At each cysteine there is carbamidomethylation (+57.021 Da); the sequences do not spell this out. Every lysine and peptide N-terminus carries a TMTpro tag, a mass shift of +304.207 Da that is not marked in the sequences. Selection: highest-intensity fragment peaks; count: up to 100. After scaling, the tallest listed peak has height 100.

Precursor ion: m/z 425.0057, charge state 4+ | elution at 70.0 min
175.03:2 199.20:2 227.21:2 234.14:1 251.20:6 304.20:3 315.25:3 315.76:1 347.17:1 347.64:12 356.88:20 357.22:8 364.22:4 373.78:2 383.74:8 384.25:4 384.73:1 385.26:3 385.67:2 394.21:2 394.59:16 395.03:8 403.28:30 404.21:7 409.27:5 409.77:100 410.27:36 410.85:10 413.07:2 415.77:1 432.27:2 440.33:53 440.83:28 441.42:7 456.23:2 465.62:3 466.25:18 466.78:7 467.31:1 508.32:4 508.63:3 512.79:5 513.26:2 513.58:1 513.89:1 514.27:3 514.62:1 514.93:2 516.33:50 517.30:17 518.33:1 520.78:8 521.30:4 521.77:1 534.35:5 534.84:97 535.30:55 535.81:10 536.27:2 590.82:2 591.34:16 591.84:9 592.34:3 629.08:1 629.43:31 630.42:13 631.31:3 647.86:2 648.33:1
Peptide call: RIEDIHLLVER
Chance of being right: 0.99
Monoisotopic mass: 1695.9956 Da
Precursor error: -1.1 ppm
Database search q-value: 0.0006
Order not fixed by the main ion series: R1-D4, E10-R11
Assigned peaks: b4++ (409.77) | b6++ (534.84) | y7++ (440.33) | y4 (516.33) | y5 (629.43) | y3 (403.28) | b5++ (466.25) | y4 13C (517.30) | b7++ (591.34) | y5 13C (630.42) | y6++ (383.74) | b6+++ (357.22) | y3 13C (404.21) | y5++ (315.25) | y2 (304.20)

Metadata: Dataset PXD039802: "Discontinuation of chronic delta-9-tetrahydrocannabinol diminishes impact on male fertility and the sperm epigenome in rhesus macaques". The sample was obtained from Macaca mulatta. Sample details: run type: fraction series; material: seminal fluid; mixed conditions: pre-THC, moderate THC, heavy THC and post-discontinuation samples plus pooled reference. For digestion, trypsin was used. Instrument of acquisition: Orbitrap Fusion. The fragment scans are low resolution (about ±0.5 m/z).